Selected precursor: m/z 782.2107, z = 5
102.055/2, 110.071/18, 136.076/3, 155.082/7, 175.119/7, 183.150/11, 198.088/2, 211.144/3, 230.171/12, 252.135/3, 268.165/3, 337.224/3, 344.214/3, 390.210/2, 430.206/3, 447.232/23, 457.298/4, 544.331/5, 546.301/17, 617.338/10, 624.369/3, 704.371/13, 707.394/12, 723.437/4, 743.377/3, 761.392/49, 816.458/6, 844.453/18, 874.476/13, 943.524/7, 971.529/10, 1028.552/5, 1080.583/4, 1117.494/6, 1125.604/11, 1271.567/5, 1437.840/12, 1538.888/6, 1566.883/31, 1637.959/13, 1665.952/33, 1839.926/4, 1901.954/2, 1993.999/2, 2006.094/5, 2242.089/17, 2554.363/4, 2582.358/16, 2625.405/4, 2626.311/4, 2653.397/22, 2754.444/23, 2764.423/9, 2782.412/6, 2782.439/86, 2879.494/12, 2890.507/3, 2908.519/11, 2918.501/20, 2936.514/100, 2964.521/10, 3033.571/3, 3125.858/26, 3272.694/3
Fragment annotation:
  175.119 y1
  390.210 y3
  447.232 y4
  546.301 y5
  617.338 y6
  704.371 y7
  761.392 y8
  874.476 y9
  971.529 y10
  1028.552 y11
  1125.604 y12
  1901.954 y18
  2242.089 y22
  2964.521 y26
  344.214 b1
  457.298 b2
  544.331 b3
  707.394 b4
  844.453 b5
  943.524 b6
  1080.583 b7
  1437.840 b8
  1566.883 b9
  1665.952 b10
  2006.094 b14
  2582.358 b18
  2653.397 b19
  2782.439 b20
  2879.494 b21
  2936.514 b22
  3033.571 b23
  430.206 y4-NH3
  743.377 y8-H2O
  2764.423 b20-H2O
  2918.501 b22-H2O
  3272.694 b26-H2O
  816.458 a5
  1538.888 a9
  1637.959 a10
  2554.363 a18
  2625.405 a19
  2754.444 a20
  2908.519 a22
  155.082 int(PG)
  183.150 int(PL-CO)
  211.144 int(PL)
  252.135 int(PGP)
  268.165 int(GPL)
  624.369 int(HK(+229.16)E)
  723.437 int(VHK(+229.16)E)
  102.055 immonium E
  110.071 immonium H
  136.076 immonium Y
  230.171 cleaved tag
Peptide: (+229.16)-NLSYHVHK(+229.16)EVPGADRYQEAEPGPLGSAVGSQR
Confidence in the match: 99%
Mods: a TMT 6/10/11-plex tag on the N-terminus and a TMT 6/10/11-plex tag on K8 | Formula: C165[13C]8H270N48[15N]2O53 | Cleavages seen: 24 of 31 | Taxon: Homo sapiens | Observed mass: 3906.017 Da

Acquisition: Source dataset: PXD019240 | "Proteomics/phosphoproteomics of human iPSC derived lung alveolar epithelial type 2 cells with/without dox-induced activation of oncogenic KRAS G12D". The sample was prepared from Homo sapiens. Conditions of this sample: strain: iPSC line with NKX2-1 GFP and SFTPC tdTomato reporters; material: iPSC-derived alveolar epithelial type 2 cells; genotype: doxycycline-inducible KRAS G12D in AAVS1; extract: whole proteome; tmt mix: doxycycline vs vehicle. enzyme=trypsin. What were the spectra measured on? Q Exactive HF-X. The peak lists were processed by MaxQuant, which moves fragments of known charge to their 1+ m/z.